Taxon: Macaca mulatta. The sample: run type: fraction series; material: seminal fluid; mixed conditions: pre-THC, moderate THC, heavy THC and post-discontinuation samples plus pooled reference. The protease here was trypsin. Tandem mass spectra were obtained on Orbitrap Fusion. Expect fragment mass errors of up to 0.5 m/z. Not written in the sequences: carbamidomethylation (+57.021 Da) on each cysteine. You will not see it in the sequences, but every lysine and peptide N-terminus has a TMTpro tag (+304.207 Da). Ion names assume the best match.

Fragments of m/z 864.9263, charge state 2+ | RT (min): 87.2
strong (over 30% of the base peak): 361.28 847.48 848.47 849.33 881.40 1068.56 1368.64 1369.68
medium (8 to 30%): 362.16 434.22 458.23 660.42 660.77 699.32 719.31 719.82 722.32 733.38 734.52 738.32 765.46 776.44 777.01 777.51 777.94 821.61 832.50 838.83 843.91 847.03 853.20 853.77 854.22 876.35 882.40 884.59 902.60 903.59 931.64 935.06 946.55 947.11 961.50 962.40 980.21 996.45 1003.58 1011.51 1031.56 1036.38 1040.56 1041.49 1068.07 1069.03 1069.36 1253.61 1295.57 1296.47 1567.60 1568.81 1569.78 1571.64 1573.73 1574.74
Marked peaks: y2 +WR at 361.28 | y6 at 881.40 | y7 +D at 996.45 | y10 +VAE at 1295.57 | b1 +E at 434.22 | b4 +VAE at 733.38 | b5 +D at 848.47 | b6 +I at 961.50 | b8 +YE at 1253.61 | b9 +D at 1368.64 | y3-H2O at 458.23 | y2 iso1 at 362.16 | b4 iso1 at 734.52 | b5 iso1 at 849.33 | y6 iso1 at 882.40 | b9 iso1 at 1369.68
Possible identities:
  EVAEDIYEDWR [99%]
Theoretical neutral mass: 1727.8327 Da
Share of listed intensity explained: 39%
Order not fixed by the main ion series: V2-E4, Y7-E8, W10-R11